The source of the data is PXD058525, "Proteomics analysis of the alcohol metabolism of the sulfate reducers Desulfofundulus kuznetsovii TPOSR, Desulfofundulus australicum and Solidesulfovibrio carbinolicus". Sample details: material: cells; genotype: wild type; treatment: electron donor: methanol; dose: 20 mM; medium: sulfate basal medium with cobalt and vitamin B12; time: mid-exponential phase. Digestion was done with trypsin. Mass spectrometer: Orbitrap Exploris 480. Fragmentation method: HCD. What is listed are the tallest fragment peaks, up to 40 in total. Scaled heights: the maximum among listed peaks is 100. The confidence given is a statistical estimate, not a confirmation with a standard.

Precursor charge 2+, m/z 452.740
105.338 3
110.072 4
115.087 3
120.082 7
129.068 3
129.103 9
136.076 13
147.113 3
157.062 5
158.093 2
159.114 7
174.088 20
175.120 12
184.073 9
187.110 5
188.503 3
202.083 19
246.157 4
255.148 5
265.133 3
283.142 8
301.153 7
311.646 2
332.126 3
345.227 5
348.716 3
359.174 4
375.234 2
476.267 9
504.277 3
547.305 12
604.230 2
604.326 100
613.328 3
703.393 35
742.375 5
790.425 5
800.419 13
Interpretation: NSVGAMVAR (0.99)
Formula: C36H65N13O12S | Monoisotopic mass: 903.4596 Da | Matched intensity: 74% | Backbone bonds with an ion: 8 of 8 | Protein: L-glutamate gamma-semialdehyde dehydrogenase (C3Y92_01280, A0A4V0YQD7) | Measured neutral mass: 903.465 Da
Peak annotations: 129.07 -> internal GA, 158.09 -> y1-NH3, 159.11 -> internal SV-CO, 174.09 -> a2, 175.12 -> y1, 184.07 -> b2-H2O, 187.11 -> internal SV, 202.08 -> b2, 246.16 -> y2, 283.14 -> b3-H2O, 301.15 -> b3, 345.23 -> y3, 359.17 -> internal VGAM, 476.27 -> y4, 547.31 -> y5, 604.33 -> y6, 703.39 -> y7, 790.43 -> y8